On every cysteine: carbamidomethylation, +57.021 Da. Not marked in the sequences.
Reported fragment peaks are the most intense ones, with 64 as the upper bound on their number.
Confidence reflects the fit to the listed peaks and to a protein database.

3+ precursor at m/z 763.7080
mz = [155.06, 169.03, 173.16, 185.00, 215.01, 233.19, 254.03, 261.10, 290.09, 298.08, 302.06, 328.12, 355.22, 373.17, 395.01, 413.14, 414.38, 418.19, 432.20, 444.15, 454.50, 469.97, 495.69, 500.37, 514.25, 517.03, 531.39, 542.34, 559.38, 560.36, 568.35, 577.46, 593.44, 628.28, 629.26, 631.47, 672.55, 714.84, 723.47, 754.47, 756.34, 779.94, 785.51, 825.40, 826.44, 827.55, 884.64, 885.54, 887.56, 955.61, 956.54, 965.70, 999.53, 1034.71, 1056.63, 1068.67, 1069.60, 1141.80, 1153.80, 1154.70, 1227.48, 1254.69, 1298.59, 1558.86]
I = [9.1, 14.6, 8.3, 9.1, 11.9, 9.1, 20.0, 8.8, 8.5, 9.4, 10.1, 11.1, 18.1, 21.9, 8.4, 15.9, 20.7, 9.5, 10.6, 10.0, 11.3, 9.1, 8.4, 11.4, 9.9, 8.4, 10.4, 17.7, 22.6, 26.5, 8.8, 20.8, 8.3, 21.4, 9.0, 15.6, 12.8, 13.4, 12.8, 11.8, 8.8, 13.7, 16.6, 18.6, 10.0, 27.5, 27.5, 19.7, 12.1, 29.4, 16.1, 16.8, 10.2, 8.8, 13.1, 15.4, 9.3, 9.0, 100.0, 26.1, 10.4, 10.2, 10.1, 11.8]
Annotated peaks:
- y1, 155.06
- y5, 628.28
- y8, 999.53
- y8++, 500.37
- y10, 1227.48
- y11, 1298.59
- y12++, 723.47
- y13, 1558.86
- y13++, 779.94
- b4, 418.19
- b5, 517.03
- a3, 261.10
- y5 M+1, 629.26
First choice: AGCEVTILFADLHAYLDNMK[Label:13C(6)15N(2)] (confident, 99%)
Mods: a heavy SILAC label on K20 | Mass error: -1.7 ppm | Matched intensity: 15% | Bonds covered: 9 of 19 | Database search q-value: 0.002

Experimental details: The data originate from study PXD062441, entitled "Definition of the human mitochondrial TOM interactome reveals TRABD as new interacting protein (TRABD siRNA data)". Source species: Homo sapiens. The enzyme used for digestion was trypsin. MS/MS on Orbitrap Ascend, fragmentation by HCD. Expect fragment mass errors of up to 0.5 m/z.